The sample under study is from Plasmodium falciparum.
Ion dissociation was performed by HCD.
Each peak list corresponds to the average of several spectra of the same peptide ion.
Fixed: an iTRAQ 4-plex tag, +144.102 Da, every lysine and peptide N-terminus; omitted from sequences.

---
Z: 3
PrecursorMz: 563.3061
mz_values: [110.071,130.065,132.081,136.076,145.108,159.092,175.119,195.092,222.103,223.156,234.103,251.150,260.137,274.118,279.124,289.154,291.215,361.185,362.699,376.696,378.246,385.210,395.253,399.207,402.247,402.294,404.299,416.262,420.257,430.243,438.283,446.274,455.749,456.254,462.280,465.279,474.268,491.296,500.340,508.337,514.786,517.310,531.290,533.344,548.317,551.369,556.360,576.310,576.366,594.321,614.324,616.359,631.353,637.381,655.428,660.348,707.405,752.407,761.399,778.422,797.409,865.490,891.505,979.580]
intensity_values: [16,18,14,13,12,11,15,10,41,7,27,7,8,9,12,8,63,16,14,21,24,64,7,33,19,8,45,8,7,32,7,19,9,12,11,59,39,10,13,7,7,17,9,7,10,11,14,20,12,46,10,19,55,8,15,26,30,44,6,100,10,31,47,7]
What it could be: {"DTLWHLFNTLQR": 0.99}
PTMs: only the fixed ones; Formula: C75[13C]3H118N21[15N]O20; Residues the ladder does not order: L10-Q11
Assigned peaks:
778.422 y6
631.353 y5
891.505 y7
474.268 b3
399.207 b5²⁺
660.348 b4
517.310 y4
110.071 imm(H)
361.185 b2
175.119 y1
145.108 whole tag
456.254 b3-H2O
159.092 imm(W)
797.409 b5
614.324 y5-NH3
455.749 b6²⁺
260.137 b1
416.262 y3
514.786 y8²⁺
761.399 y6-NH3